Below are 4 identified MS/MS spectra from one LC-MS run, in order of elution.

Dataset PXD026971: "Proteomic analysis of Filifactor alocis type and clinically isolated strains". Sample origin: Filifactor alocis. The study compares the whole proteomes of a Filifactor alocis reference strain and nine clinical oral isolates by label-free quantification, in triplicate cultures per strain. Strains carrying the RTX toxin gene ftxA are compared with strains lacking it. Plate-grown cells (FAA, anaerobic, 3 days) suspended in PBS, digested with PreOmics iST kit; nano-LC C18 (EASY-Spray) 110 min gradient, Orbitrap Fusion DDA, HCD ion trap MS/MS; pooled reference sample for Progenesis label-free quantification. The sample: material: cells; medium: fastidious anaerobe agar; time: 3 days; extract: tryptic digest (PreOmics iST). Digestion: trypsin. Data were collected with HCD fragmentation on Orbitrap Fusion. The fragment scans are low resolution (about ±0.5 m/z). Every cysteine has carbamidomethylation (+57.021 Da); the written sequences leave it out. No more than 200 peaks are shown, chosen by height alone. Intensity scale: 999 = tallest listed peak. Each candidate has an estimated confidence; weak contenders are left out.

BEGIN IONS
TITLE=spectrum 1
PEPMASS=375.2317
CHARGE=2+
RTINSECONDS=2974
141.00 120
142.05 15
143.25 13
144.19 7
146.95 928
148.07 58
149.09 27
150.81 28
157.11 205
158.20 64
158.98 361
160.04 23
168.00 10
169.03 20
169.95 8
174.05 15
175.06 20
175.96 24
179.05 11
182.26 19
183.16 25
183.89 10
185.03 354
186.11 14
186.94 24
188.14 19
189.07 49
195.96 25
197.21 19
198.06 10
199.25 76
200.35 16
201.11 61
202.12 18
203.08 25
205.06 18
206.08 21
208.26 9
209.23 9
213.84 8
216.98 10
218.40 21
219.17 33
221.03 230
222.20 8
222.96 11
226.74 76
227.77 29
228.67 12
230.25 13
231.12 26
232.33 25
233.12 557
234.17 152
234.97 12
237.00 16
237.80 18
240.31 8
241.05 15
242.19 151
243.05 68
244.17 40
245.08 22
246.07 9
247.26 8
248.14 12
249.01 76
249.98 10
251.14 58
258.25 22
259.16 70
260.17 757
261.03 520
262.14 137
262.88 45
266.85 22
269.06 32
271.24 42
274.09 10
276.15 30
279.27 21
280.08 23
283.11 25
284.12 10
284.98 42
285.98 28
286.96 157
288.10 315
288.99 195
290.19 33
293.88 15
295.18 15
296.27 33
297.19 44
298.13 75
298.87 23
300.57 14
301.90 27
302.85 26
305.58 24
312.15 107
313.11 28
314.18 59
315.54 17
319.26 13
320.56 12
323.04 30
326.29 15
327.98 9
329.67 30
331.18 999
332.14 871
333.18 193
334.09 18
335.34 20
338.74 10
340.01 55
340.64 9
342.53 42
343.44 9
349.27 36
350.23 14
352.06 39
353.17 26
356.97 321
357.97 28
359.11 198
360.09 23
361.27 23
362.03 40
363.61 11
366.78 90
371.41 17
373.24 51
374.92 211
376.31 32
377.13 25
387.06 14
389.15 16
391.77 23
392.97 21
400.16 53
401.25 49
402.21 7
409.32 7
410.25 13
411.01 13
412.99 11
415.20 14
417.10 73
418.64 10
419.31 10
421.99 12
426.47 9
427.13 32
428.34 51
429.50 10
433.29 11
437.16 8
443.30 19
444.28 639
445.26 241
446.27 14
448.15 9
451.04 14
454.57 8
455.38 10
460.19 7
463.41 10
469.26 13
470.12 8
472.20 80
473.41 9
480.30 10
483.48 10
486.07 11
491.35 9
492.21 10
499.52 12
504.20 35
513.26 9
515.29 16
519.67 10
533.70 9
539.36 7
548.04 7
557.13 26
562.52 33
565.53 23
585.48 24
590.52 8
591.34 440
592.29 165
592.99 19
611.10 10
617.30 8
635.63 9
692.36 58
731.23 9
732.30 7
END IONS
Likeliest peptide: GTFIAIK [99%]
PTMs: none
Mass error: +0.7 ppm
Share of listed intensity explained: 39%
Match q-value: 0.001
Protein's organism: Filifactor alocis
Observed mass: 748.449 Da
Residues the ladder does not order: none
Fragment annotation:
y1: 146.95
y2: 260.17
y3: 331.18
y4: 444.28
y5: 591.34
y6: 692.36
b2: 158.98
y2-H2O: 242.19
y3-NH3: 314.18
b2-H2O: 141.00
b3-H2O: 288.10
b5-H2O: 472.20
y4 isotope: 445.26
y5 isotope: 592.29

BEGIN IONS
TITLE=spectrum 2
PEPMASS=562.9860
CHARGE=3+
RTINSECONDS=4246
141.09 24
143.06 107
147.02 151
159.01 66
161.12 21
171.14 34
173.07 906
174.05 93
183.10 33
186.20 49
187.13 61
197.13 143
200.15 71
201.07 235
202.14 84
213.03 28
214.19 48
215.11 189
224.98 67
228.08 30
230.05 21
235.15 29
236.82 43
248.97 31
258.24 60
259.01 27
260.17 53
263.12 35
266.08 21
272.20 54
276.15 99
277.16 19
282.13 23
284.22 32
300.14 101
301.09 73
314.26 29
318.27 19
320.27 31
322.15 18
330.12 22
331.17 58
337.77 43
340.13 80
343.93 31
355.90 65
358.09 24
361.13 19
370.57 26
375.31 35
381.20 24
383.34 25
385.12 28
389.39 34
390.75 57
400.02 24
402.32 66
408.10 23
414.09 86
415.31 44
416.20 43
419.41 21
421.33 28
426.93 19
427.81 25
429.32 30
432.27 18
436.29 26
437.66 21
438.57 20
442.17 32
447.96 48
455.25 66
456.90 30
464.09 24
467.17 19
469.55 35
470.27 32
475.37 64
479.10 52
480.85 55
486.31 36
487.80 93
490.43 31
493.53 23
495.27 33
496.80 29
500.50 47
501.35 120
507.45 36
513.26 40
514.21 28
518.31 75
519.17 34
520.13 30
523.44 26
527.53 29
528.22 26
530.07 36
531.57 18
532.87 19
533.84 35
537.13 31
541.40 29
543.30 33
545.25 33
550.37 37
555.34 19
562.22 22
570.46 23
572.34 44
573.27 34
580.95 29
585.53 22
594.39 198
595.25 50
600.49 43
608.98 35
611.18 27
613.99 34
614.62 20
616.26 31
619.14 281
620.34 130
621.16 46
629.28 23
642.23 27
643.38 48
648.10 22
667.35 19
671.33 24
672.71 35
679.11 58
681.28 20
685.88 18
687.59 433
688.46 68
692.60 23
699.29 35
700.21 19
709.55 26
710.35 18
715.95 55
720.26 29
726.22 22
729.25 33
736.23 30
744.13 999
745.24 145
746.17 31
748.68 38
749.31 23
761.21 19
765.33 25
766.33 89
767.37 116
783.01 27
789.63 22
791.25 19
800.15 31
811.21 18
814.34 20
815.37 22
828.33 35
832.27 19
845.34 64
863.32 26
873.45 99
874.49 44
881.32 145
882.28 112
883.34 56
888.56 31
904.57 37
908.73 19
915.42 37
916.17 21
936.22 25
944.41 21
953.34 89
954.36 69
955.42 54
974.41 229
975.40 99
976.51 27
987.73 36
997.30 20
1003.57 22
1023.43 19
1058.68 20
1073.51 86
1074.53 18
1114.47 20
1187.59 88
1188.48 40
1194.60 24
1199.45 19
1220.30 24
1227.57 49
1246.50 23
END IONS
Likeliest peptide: SILWNVTKEDVAAIK [99%]
PTMs: none
Mass error: +0.6 ppm
Share of listed intensity explained: 35%
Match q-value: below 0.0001
Protein's organism: Filifactor alocis
Observed mass: 1685.936 Da
Residues the ladder does not order: S1-I2, K8-E9, V11-A12
Fragment annotation:
y1: 147.02
y2: 260.17
y3: 331.17
y5: 501.35
y6: 616.26
y8: 873.45
y9: 974.41
y9++: 487.80
y10: 1073.51
y11: 1187.59
y11++: 594.39
y12++: 687.59
y13++: 744.13
b2: 201.07
b7: 814.34
a2: 173.07
immonium W: 159.01
y8 isotope: 874.49
y9 isotope: 975.40
y10 isotope: 1074.53
y11 isotope: 1188.48

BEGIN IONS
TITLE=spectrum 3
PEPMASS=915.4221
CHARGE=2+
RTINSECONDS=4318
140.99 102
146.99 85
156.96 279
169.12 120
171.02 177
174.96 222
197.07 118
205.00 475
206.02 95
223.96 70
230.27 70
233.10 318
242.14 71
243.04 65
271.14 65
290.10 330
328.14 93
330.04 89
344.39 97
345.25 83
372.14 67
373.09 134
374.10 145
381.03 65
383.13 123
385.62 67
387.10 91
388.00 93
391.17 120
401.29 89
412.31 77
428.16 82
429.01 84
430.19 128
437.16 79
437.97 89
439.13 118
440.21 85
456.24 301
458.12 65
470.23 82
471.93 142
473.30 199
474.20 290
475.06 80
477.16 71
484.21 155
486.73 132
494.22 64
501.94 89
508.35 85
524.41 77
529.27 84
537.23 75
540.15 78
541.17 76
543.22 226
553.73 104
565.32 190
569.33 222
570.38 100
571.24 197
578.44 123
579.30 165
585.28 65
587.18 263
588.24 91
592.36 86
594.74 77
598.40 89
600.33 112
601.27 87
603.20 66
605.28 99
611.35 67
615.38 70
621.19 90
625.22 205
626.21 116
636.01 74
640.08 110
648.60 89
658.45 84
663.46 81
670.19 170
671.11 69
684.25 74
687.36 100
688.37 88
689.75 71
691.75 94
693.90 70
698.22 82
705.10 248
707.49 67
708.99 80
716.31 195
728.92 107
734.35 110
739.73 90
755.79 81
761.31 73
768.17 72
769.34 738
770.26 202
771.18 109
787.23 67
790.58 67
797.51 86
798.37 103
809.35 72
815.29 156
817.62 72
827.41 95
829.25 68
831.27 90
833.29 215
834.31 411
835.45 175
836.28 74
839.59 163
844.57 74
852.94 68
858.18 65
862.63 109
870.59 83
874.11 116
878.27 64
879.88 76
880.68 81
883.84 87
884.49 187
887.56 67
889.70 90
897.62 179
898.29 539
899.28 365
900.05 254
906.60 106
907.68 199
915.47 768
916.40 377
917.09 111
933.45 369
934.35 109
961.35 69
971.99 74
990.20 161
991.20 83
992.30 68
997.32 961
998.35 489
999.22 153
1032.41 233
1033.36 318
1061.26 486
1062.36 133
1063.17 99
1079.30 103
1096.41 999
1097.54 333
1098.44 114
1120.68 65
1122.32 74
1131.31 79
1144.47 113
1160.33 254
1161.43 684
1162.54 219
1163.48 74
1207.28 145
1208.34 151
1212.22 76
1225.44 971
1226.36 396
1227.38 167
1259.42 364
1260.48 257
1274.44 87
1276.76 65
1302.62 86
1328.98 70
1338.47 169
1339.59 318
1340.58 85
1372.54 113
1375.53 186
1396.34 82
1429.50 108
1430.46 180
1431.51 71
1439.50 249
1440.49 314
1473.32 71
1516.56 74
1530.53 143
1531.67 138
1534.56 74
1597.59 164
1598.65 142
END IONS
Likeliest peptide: TMGTTLEVVEGM[Oxidation]QFDR [99%]
PTMs: oxidation on M12
Mass error: -2.1 ppm
Share of listed intensity explained: 33%
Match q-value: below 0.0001
Protein's organism: Filifactor alocis
Observed mass: 1828.830 Da
Residues the ladder does not order: T1-M2, G3-T4, G11-M12
Fragment annotation:
y1: 174.96
y2: 290.10
y3: 437.16
y4: 565.32
y6: 769.34
y7: 898.29
y8: 997.32
y9: 1096.41
y10: 1225.44
y11: 1338.47
y12: 1439.50
y14: 1597.59
b2: 233.10
b4: 391.17
b6: 605.28
b7: 734.35
b8: 833.29
b4-H2O: 373.09
b5-H2O: 474.20
b6-H2O: 587.18
b7-H2O: 716.31
b8-H2O: 815.29
b13-H2O: 1375.53
a2: 205.00
p-H2O++: 906.60
b5-H2O isotope: 475.06
b6-H2O isotope: 588.24
y6 isotope: 770.26
y7 isotope: 899.28
y8 isotope: 998.35
y9 isotope: 1097.54
y10 isotope: 1226.36
y14 isotope: 1598.65

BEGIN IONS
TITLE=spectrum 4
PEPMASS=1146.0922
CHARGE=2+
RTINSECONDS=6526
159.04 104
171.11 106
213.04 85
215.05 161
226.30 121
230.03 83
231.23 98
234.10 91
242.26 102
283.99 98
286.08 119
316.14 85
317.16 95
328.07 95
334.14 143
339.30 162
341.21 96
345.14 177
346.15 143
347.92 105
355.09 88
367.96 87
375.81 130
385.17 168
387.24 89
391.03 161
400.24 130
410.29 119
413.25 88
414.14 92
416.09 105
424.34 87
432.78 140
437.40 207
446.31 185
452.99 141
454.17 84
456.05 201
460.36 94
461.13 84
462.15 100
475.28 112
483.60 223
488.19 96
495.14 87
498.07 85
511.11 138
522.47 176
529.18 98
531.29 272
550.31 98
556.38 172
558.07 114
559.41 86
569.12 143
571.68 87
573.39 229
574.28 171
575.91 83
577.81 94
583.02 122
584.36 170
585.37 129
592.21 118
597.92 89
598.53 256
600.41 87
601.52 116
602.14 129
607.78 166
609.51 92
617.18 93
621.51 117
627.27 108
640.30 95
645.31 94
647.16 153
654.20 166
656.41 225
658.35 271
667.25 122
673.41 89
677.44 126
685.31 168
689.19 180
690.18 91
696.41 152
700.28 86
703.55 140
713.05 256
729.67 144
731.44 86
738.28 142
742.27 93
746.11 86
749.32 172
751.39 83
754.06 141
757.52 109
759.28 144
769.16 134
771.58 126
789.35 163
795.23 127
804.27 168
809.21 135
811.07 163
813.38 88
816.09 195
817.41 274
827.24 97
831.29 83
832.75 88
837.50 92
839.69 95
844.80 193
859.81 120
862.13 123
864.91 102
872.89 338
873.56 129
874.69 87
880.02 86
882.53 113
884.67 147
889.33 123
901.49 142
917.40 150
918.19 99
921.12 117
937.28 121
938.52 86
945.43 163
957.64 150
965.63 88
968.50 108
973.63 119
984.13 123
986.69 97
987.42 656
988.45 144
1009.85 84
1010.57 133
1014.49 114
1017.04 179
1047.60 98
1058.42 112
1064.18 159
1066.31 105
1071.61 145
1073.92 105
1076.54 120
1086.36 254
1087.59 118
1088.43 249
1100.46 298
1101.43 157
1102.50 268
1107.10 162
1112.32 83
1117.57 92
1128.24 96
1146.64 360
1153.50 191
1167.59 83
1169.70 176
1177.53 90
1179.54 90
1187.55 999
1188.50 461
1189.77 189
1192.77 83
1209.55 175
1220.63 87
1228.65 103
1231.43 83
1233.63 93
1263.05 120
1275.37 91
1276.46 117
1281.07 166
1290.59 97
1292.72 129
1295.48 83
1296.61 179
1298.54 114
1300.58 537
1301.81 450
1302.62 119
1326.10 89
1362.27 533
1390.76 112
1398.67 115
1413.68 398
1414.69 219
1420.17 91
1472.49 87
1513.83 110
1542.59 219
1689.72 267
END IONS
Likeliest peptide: GLDSGTAFEILSIDIADIDIGR [99%]
PTMs: none
Mass error: +0.3 ppm
Share of listed intensity explained: 19%
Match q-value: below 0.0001
Protein's organism: Filifactor alocis
Observed mass: 2290.170 Da
Residues the ladder does not order: G1-L2, S4-T6, D14-I15, A16-D17, I18-D19, I20-R22
Fragment annotation:
y3: 345.14
y5: 573.39
y7: 759.28
y9: 987.42
y10: 1100.46
y11: 1187.55
y12: 1300.58
y13: 1413.68
y15: 1689.72
b2: 171.11
b3: 286.08
b6: 531.29
b7: 602.14
b8: 749.32
b4-H2O: 355.09
y9 isotope: 988.45
y10 isotope: 1101.43
y11 isotope: 1188.50
y13 isotope: 1414.69